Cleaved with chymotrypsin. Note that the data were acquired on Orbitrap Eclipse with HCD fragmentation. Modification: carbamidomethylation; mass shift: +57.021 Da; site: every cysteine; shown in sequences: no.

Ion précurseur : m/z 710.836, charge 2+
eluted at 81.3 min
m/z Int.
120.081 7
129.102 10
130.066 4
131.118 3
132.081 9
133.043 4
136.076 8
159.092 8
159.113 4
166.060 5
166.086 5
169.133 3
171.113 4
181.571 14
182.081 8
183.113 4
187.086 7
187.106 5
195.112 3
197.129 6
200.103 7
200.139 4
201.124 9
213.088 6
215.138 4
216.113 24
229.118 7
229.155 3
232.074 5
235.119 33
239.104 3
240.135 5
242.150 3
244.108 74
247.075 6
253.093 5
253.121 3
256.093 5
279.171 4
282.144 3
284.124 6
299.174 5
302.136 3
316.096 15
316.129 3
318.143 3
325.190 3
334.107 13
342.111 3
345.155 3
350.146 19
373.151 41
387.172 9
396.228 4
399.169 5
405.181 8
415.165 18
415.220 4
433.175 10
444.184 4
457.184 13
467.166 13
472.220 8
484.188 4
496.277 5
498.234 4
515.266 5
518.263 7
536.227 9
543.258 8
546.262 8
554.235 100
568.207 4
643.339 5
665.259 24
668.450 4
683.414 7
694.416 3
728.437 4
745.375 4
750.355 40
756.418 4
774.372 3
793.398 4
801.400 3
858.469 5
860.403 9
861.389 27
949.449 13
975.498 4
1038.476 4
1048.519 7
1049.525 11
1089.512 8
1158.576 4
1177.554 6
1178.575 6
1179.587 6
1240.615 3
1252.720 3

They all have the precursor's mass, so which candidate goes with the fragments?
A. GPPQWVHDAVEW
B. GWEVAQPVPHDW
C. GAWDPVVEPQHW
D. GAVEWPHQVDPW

Best fit: B
Matching the b and y ions to the spectrum gives 0 for A, 10 for B, 0 for C and 1 for D.

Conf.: 99%
Assignments: y3 457.18; y4 554.24; y6 750.36; y8 949.45; y9 1048.52; y10 1177.55; b2 244.11; b3 373.15; b4 472.22; b5 543.26; y1-H2O 187.09; y4-H2O 536.23; y7-H2O 860.40; y7-NH3 861.39; a2 216.11; a3 345.16; internal PV-CO 169.13; internal VA 171.11; internal PV 197.13; internal AQ 200.10; internal EV-CO 201.12; internal EV 229.12; internal PH 235.12; internal HD 253.09; internal VAQ 299.17; internal WE 316.13; internal PHD 350.15; imm. W 159.09